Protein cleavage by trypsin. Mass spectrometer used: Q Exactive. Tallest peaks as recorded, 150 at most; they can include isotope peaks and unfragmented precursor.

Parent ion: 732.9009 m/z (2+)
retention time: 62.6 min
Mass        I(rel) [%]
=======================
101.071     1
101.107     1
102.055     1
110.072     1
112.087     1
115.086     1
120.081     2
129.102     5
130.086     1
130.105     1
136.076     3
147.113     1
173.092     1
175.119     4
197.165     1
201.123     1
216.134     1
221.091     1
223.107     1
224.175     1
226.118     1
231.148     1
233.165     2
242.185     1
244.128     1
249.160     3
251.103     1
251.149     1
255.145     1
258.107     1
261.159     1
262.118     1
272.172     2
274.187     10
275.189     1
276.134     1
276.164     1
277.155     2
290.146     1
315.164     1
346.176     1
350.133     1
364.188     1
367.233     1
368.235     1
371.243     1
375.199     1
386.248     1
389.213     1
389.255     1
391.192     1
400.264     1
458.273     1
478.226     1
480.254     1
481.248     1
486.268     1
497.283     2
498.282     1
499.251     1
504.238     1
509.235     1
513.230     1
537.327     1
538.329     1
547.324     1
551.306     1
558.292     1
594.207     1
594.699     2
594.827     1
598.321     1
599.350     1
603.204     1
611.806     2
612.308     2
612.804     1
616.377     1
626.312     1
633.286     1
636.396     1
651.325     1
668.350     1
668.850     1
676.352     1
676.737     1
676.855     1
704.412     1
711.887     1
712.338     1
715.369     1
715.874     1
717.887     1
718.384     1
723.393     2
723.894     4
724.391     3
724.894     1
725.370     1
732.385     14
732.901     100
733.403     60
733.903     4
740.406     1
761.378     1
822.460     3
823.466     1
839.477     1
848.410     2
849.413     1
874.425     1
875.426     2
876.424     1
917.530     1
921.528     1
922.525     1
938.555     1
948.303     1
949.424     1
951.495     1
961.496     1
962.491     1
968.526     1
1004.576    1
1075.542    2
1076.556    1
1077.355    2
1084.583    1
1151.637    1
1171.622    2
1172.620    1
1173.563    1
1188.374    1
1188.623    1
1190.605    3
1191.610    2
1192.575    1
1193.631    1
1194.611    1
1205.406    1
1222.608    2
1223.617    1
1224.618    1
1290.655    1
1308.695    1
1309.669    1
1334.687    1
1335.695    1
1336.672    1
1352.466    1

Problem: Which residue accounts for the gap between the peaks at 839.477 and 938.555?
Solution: A difference of 99.078 is observed; it matches valine (V), residue mass 99.068.

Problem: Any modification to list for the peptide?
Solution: No, none to report.

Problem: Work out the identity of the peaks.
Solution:
ion	m/z
immonium Q	101.071
immonium R-NH3	112.087
immonium Y	136.076
y1	175.119
a2	249.160
y2-NH3	255.145
y2	272.172
b2	277.155
b3-H2O	346.176
b3	364.188
y4-NH3	480.254
y4	497.283
y4 isotope	498.282
b4-H2O	509.235
int(YSYV)	513.230
y9++	551.306
y10++	594.827
a5	598.321
b5	626.312
y11++	676.352
y11++ isotope	676.855
y6-NH3	723.393
precursor-H2O++	723.894
precursor-H2O++ isotope	724.391
precursor-H2O++ 2nd isotope	724.894
precursor++	732.901
precursor++ isotope	733.403
precursor++ 2nd isotope	733.903
y6	740.406
y7-NH3	822.460
y7-NH3 isotope	823.466
y7	839.477
y8-NH3	921.528
y8-NH3 isotope	922.525
y8	938.555
b8-NH3	951.495
b8	968.526
y9-NH3	1084.583
y10-NH3	1171.622
y10-NH3 isotope	1172.620
b10	1193.631
y11-NH3	1334.687

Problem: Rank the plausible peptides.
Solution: IYSYVVSRPQPR
Estimated confidence: confident
Next best: none
Apparently also in the isolation window: KLFNLSKEDDVR (2+, m/z 732.40): b2 242.185, y2 274.187, y3 389.213, b3 389.255, y4 504.238, b5 616.377, y5 633.286, y6 761.378, y7 848.410, y8 961.496, y9 1075.542, b10 1190.605, y10 1222.608, y11 1335.695